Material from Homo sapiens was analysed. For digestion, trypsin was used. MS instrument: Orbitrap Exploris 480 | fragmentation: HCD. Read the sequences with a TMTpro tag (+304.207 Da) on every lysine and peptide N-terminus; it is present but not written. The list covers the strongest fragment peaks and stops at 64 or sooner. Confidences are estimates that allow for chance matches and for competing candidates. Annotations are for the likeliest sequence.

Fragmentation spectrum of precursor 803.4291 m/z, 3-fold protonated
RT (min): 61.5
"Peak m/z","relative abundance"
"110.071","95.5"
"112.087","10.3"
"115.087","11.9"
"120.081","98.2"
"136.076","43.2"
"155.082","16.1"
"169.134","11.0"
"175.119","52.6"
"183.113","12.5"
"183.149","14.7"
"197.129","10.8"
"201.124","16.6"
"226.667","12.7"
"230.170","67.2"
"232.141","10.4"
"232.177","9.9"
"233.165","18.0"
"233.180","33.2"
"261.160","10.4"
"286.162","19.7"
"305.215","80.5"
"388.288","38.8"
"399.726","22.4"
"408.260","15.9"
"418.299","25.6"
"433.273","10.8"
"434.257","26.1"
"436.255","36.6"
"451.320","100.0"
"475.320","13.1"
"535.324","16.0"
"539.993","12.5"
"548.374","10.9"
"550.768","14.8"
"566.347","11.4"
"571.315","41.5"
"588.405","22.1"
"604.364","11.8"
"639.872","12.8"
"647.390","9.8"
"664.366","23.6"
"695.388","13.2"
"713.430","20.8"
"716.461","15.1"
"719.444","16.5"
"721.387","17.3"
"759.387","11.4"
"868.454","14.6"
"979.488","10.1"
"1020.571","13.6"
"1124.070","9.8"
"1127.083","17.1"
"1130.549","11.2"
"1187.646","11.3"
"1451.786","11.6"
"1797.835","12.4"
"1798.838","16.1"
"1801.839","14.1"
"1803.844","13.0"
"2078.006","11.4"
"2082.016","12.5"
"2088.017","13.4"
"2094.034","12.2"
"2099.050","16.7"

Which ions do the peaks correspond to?
451.320 y1, 120.081 Imm-F, 305.215 intact tag, 436.255 b1, 664.366 b3, 721.387 b4, 535.324 b2, 408.260 a1, 868.454 b5, 695.388 y3, 639.872 y9++, 566.347 y2, 1130.549 b7, 112.087 Imm-R-NH3, 979.488 b15++

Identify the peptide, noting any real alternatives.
{"MVEGFFDRGASIVEDK": "99%"}

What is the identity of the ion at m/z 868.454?
Peak at m/z 868.454, assigned b5: the first 5 residues (MVEGF), charge 1+.

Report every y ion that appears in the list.
y1, y2, y3 and y9.

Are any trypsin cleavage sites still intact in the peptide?
Yes, 1: after R8.